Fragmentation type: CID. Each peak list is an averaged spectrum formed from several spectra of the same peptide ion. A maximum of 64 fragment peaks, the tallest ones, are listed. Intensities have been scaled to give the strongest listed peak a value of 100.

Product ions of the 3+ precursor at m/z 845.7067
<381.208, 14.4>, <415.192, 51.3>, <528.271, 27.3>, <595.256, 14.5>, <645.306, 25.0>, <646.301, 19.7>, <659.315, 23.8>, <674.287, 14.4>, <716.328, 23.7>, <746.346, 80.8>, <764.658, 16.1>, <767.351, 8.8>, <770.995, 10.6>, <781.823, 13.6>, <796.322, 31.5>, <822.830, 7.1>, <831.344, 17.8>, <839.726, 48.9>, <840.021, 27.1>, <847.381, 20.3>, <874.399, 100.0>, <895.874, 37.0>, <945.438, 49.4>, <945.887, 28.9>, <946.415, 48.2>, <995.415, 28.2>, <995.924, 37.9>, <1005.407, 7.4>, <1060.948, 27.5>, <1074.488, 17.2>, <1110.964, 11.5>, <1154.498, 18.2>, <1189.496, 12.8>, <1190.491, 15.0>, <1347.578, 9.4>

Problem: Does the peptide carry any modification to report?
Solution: No modifications to list.

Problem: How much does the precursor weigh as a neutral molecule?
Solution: 2534.098 Da. Working: subtract the proton mass 1.00728 from the m/z, then multiply by 3.

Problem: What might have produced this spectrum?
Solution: LDWMVAKDEEEDEAQSMFSFK - 99%

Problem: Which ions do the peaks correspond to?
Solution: 381.208 y3, 528.271 y4, 659.315 y5, 746.346 y6, 874.399 y7, 945.438 y8, 1074.488 y9, 1189.496 y10, 595.256 y10^2+, 945.887 y16^2+, 995.415 y17^2+, 1060.948 y18^2+, 415.192 b3, 645.306 b5, 716.328 b6, 831.344 b14^2+, 822.830 b14-NH3^2+, 840.021 precursor-NH3^3+, 646.301 b5 isotope, 995.924 y17^2+ isotope, 1190.491 y10 isotope

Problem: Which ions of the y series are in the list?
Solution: y3, y4, y5, y6, y7, y8, y9, y10, y16, y17 and y18.